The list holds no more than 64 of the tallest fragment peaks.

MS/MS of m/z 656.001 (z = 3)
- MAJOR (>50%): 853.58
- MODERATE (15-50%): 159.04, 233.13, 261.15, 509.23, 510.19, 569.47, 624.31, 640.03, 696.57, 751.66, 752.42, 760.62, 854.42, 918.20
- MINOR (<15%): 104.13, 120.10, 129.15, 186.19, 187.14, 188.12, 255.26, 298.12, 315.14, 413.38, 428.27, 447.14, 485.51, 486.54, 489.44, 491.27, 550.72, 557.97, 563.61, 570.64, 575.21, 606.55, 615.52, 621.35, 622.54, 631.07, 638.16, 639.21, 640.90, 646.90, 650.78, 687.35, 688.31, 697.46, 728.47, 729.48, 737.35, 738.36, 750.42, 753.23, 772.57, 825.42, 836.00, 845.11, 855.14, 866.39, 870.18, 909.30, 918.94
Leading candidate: MEWQLK[+57.0215]VQELDPAGHK [70%]; anything else [30%]
Marked peaks: 509.23 (y5) | 255.26 (y5 2+) | 624.31 (y6) | 737.35 (y7) | 866.39 (y8) | 640.03 (y11 2+) | 696.57 (y12 2+) | 760.62 (y13 2+) | 853.58 (y14 2+) | 569.47 (y14 3+) | 918.20 (y15 2+) | 261.15 (b2) | 447.14 (b3) | 575.21 (b4) | 688.31 (b5) | 550.72 (b8 2+) | 615.52 (b9 2+) | 729.48 (b11 2+) | 491.27 (y5-H2O) | 687.35 (y12-H2O 2+) | 233.13 (a2) | 159.04 (imm. W) | 510.19 (y5 isotope) | 738.36 (y7 isotope)

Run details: The protease used was trypsin. Fragmentation used: HCD. MS2 resolution: low (0.5 m/z tolerance).